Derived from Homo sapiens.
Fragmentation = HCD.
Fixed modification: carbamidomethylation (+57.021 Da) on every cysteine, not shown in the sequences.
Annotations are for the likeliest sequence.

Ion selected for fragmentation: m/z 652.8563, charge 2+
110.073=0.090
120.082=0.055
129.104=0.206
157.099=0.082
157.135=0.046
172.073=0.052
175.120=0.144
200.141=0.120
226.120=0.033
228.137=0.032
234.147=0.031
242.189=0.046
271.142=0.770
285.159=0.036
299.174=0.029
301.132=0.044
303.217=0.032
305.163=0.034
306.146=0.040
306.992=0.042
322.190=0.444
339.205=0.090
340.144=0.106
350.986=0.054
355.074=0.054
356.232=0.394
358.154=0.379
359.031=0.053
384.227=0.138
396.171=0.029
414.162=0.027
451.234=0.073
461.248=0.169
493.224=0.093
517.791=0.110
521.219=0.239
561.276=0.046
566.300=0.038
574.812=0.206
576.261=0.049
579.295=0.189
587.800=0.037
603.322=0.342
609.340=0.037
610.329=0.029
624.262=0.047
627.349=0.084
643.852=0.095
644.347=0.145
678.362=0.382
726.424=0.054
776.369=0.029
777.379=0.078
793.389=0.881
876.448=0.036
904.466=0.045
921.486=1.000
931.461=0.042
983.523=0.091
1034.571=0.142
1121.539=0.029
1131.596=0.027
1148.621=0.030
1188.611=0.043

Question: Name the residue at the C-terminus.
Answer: Arginine, written R.

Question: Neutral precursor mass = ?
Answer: It comes to 1303.698 Da, via (m/z − 1.00728) × 2.

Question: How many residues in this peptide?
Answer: The peptide is 11 residues long.

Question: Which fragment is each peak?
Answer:
175.120 → y1 +R
322.190 → y2 +F
451.234 → y3 +E
579.295 → y4 +Q
678.362 → y5 +V
793.389 → y6 +D
921.486 → y7 +K
461.248 → y7++
1034.571 → y8 +I
517.791 → y8++
1148.621 → y9 +N
574.812 → y9++
603.322 → y10++ +G
157.099 → b2 +VG
271.142 → b3 +N
384.227 → b4 +I
627.349 → b6 +KD
726.424 → b7 +V
983.523 → b9 +QE
305.163 → y2-NH3
776.369 → y6-NH3
904.466 → y7-NH3
1131.596 → y9-NH3
566.300 → y9-NH3++
1188.611 → y10-NH3
609.340 → b6-H2O
610.329 → b6-NH3
129.104 → a2
356.232 → a4
643.852 → precursor-H2O++
644.347 → precursor-NH3++
172.073 → int(GN)
200.141 → int(NI-CO)
228.137 → int(NI)
242.189 → int(IK)
285.159 → int(GNI)
120.082 → imm F

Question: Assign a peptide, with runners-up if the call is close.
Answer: VGNIKDVQEFR
Certainty: near certain

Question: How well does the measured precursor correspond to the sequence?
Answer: Expected m/z 652.8515; deviation +7.4 ppm.

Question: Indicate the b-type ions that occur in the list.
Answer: b2, b3, b4, b6, b7 and b9.

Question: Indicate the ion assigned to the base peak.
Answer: The ion at m/z 921.486 is y7, corresponding to the last 7 residues (KDVQEFR), charge 1+.